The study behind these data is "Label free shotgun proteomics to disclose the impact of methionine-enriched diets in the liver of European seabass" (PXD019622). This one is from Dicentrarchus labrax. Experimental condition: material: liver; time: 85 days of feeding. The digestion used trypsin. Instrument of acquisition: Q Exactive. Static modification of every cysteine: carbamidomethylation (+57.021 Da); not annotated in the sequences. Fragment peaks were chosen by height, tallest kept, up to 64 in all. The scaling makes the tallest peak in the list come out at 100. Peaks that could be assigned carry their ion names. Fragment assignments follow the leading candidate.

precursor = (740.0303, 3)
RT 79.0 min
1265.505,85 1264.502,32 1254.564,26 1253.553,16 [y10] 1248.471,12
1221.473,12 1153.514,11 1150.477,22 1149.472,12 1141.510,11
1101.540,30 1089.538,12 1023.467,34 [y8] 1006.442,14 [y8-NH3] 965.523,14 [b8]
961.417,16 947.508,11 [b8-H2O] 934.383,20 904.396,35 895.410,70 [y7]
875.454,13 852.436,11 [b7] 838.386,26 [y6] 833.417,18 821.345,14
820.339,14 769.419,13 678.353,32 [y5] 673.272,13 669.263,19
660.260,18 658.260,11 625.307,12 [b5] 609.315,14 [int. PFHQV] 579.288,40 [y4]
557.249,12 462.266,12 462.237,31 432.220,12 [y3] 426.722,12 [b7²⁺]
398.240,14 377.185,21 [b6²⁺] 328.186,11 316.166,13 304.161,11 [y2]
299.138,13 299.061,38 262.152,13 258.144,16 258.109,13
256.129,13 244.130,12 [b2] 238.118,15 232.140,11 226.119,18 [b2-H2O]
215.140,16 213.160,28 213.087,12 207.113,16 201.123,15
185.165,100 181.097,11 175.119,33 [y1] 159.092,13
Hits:
1. KDPFHQVLTEQGCVFQER (99%)
Calculated monoisotopic mass: 2217.0637 Da
Explained intensity: 31%
Protein match: Sarcosine dehydrogenase, mitochondrial (sardh, A0A8C4IHZ6)
Organism: Dicentrarchus labrax
Residues the ladder does not order: K1-D2, P3-H5, T9-E10